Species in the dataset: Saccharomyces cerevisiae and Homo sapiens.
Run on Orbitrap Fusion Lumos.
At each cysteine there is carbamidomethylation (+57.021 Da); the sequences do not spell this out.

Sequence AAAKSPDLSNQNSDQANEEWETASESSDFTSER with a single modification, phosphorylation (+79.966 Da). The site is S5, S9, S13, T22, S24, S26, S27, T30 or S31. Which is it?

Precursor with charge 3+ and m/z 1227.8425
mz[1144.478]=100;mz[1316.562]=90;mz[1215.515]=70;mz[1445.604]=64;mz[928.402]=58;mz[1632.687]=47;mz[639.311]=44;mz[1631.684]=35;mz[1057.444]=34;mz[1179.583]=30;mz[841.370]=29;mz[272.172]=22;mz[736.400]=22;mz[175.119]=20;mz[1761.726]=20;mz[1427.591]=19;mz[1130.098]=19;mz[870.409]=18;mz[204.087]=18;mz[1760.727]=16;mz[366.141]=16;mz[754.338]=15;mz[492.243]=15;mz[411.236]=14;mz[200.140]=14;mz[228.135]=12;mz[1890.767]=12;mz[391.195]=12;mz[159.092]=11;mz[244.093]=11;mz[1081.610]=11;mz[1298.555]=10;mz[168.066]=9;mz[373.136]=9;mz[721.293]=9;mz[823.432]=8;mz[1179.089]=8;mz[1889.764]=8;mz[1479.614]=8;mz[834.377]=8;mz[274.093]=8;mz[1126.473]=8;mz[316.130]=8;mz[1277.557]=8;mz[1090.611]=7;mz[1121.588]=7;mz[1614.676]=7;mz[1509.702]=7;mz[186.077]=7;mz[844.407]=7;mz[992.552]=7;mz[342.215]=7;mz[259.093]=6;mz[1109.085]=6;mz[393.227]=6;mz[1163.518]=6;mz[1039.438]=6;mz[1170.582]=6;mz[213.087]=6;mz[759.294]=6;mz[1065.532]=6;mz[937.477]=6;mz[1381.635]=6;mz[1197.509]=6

Checked against b7 at 721.293 and b8 at 834.377: S5 fits, no fit for S9. With the modification on S5 there is a fit to b7 at 721.293, b8 at 834.377 and b12 at 1277.557; with it on S13 there is not. When tested against y12 at 1316.562, y13 at 1445.604 and y14 at 1631.684, the placement at S5 holds and the placement at T22 does not. AAAKS[+79.9663]PDLSNQNSDQANEEWETASESSDFTSER, with S5 as the site.

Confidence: 0.99
Matched peaks:
y1	175.119
y3	391.195
y4	492.243
y5	639.311
y6	754.338
y7	841.370
y8	928.402
y9	1057.444
y10	1144.478
y11	1215.515
y12	1316.562
y13	1445.604
y14	1631.684
y15	1760.727
y16	1889.764
b4	342.215
b7	721.293
b8	834.377
b11	1163.518
b12	1277.557
b14	1479.614
y9-18	1039.438
y10-18	1126.473
y11-18	1197.509
y12-18	1298.555
y13-18	1427.591
y31-17(2+)	1761.726
b5-98	411.236
b8-98	736.400
b9-98	823.432
b10-98	937.477
b11-98	1065.532
b12-98	1179.583
b14-98	1381.635
b15-98	1509.702
int(AK)	200.140
int(PD)	213.087
int(DQ)	244.093
int(EE)	259.093
int(EW)	316.130
int(NEE)	373.136
Imm-W	159.092
y14+i	1632.687
y16+i	1890.767